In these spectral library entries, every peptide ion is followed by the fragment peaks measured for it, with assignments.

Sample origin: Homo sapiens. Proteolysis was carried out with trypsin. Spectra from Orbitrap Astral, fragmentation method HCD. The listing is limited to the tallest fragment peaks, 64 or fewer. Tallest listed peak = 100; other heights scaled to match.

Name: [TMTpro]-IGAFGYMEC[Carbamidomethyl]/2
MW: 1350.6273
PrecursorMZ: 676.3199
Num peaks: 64
110.071 3
116.016 9
120.080 16 immonium F
136.075 79 immonium Y
162.021 12
175.120 5
179.048 74 y(1)
181.060 17
193.097 5
228.167 3
230.168 7
233.094 7 int. ME-CO
243.081 3 int. ME-H2O
244.075 11
245.057 3
261.090 11 int. ME
267.114 3
272.068 6
290.081 61 y(2)-H2O
305.213 13 cleaved tag
308.091 13 y(2)
341.144 3
347.213 2
352.130 5 int. GYM
390.302 10 a(1)
417.296 4
418.298 15 b(1)
431.335 3
434.257 6
439.136 6 y(3)
451.324 5
475.320 15 b(2)
518.364 12 a(3)
546.354 46 b(3)
604.333 3
639.241 4
659.213 3 y(5)
665.428 11 a(4)
670.385 4
670.739 6
681.489 3
693.422 20 b(4)
717.405 2
722.452 3 a(5)
742.966 4
750.445 100 b(5)
762.898 3
804.467 19
804.966 22
830.930 4
844.475 2
862.486 3
872.439 3
874.457 3
884.513 3
885.515 35 a(6)
904.812 6
913.509 38 b(6)
993.832 12
1044.547 16 b(7)
1173.591 13 b(8)
1177.725 3
1230.960 5
1918.015 3
Posterior probability: 99%

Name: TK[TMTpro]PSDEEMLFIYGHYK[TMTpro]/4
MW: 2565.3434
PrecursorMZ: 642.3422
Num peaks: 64
110.071 26 immonium H
115.086 3
120.080 8 immonium F
136.075 8 immonium Y
167.092 3
195.087 4
230.170 5
233.179 8
245.077 5
261.158 3
305.216 6 cleaved tag
350.722 4 b(4)-H2O++
351.197 4
388.286 5
406.265 6
408.733 3
417.239 3 b(5)++
418.298 4
451.319 34 y(1)
486.263 6 y(5)++
494.219 3
500.765 3
523.772 3
534.357 9 b(2)
546.278 7 b(7)++
564.404 4
573.799 4
587.271 5
603.320 3
605.322 6
606.317 4
611.798 6 b(8)++
612.305 8 b(8)++ 13C
614.418 100
616.342 4 y(7)++
645.326 3
654.348 4
668.345 6 b(9)++
684.340 4
710.867 3
719.372 3
730.278 3
731.428 3
733.369 4 b(10)-NH3++
736.418 5
741.870 4 b(10)++
752.435 5
752.876 3
778.379 4
779.679 3
781.223 3
798.378 3
798.918 3
799.412 7
808.462 9 y(4)
811.433 5
818.806 4
849.442 3
905.501 7
920.493 3
938.174 5
971.529 9 y(5)
1141.102 4
1274.194 5
Posterior probability: 99%

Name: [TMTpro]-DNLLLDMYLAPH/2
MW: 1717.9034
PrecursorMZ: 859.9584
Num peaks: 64
110.071 40 immonium H
120.080 22
136.075 36 immonium Y
156.076 100 y(1)
159.093 8
169.133 9
207.124 7
211.143 18
217.082 9
230.170 14
233.180 11
235.119 82 y(2)-H2O
253.129 87 y(2)
263.103 11
288.144 8
305.213 12 cleaved tag
324.167 13 y(3)
333.124 9
348.197 8
380.731 7
393.222 7
420.242 12 b(1)
423.206 8
424.201 9
436.253 7
437.272 14
451.319 25
462.178 7
494.784 19
501.254 7
508.180 7
514.225 11
525.266 8
534.283 31 b(2)
560.289 7
573.299 8
576.784 8
605.393 10
619.377 11 a(3)
647.368 55 b(3)
665.353 10
668.365 8
679.435 7
708.973 7
709.379 10
730.340 9
732.460 10 a(4)
760.452 38 b(4)
773.417 12
779.861 8
810.000 7
818.936 17
820.387 9
873.536 13 b(5)
900.444 13
923.060 7
923.732 10
940.100 8
972.562 25
988.563 62 b(6)
1119.603 29 b(7)
1209.629 8
1254.677 9
1287.420 7
Posterior probability: 99%